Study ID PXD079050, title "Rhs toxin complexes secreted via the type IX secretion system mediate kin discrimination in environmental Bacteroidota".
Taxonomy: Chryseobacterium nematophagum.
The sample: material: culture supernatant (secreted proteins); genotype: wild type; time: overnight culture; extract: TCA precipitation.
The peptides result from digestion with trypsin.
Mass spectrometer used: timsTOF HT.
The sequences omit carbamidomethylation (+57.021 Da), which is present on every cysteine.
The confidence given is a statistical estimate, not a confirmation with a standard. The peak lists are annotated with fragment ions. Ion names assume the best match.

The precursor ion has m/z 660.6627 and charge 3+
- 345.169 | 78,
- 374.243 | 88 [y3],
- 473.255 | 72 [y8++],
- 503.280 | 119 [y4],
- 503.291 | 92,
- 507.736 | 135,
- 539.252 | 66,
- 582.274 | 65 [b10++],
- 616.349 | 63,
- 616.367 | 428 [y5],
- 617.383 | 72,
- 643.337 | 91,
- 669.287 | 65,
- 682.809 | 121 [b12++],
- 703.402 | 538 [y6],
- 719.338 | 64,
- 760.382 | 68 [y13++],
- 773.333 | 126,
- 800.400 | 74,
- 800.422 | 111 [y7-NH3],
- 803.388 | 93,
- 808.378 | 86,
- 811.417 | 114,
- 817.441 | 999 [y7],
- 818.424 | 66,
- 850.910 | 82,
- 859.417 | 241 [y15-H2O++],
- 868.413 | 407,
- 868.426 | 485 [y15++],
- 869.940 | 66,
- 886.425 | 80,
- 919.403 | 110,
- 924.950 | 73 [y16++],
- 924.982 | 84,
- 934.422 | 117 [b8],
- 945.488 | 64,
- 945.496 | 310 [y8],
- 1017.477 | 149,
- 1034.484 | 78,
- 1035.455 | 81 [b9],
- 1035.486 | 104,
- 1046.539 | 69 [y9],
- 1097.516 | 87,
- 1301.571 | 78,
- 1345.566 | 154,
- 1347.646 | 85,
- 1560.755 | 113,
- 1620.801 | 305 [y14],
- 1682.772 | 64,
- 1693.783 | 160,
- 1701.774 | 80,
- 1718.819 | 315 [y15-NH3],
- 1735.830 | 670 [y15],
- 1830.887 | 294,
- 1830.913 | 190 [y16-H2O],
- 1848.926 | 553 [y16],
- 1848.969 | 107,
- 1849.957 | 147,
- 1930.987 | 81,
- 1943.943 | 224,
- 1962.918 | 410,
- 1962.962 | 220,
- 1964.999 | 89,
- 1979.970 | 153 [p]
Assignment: MLDTKEESTQNSLENIK
P(correct): 0.99
Molecular formula: C81H138N22O33S
Calculated mass: 1978.9517 Da
Precursor mass error: +7.3 ppm
Intensity explained: 56%
Backbone bonds with an ion: 11 of 16
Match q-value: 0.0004
Protein: T9SS C-terminal target domain-containing protein (D1632_10965, A0A3M7LF37)
Protein positions: 306-322
Observed mass: 1978.966 Da
Peptide ends: one end was not made by the enzyme
Stretches of unproven order: K5-S8, N15-K17